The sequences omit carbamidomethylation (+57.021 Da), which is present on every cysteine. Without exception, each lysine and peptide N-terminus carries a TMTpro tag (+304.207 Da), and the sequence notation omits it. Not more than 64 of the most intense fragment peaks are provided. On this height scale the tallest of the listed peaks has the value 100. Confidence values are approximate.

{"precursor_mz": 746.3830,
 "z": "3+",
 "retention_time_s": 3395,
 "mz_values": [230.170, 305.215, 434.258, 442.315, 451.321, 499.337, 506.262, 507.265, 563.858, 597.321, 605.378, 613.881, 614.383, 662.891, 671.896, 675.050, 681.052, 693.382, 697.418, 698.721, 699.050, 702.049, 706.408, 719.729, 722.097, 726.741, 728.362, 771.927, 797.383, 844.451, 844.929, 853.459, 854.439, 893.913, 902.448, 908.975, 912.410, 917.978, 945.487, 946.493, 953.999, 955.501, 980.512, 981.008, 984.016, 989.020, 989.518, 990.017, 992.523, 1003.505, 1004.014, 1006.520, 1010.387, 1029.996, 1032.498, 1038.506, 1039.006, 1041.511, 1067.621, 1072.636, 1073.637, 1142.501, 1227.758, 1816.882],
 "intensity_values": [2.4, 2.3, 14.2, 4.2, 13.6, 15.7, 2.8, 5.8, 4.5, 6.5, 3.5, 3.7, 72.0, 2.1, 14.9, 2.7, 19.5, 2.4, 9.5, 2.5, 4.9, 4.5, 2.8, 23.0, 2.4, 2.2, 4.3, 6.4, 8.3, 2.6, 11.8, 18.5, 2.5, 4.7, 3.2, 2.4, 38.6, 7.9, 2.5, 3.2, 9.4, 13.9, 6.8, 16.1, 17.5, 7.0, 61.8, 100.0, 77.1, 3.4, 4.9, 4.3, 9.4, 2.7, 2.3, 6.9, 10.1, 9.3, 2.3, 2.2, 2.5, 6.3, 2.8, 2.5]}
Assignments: y1 at 451.321 | y2^2 at 442.315 | y3^2 at 499.337 | y4^2 at 563.858 | y5 at 1227.758 | y5^2 at 614.383 | y6^2 at 671.896 | y9^2 at 902.448 | b1 at 434.258 | b2 at 597.321 | b3 at 728.362 | b5 at 1010.387 | b9^2 at 893.913 | y5-H2O^2 at 605.378 | y6-H2O^2 at 662.891 | y7-H3PO4^2 at 706.408 | y8-H3PO4^2 at 771.927 | y9-H3PO4^2 at 853.459 | b4-H3PO4 at 797.383 | b5-H3PO4 at 912.410 | b7-H3PO4 at 1142.501 | b9-H3PO4^2 at 844.929 | cleaved tag at 305.215
Peptide: EYMS(+79.97)DTENKK
Probability correct: 99%
Mods: phosphorylation on S4; Calculated mass: 2236.1268 Da; Precursor mass error: +0.1 ppm; Protein's organism: Plasmodium falciparum; Order taken from the database: none

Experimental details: The biological material was derived from Plasmodium falciparum 3D7. Sample details: strain: 3D7; material: schizonts; treatment: compound 2 for 2 h then washout for 15 min; extract: phosphopeptides (SMOAC TiO2 and Fe-NTA), high pH reversed-phase fraction; tmt mix: PKG-GFP control, pkg T695A and pkg T695E lines (rapamycin treated), 3 biological x 2 technical replicates; fraction: 4. The peptides come from proteins digested with trypsin. Peptides were fragmented with CID and the spectra were recorded on Orbitrap Eclipse.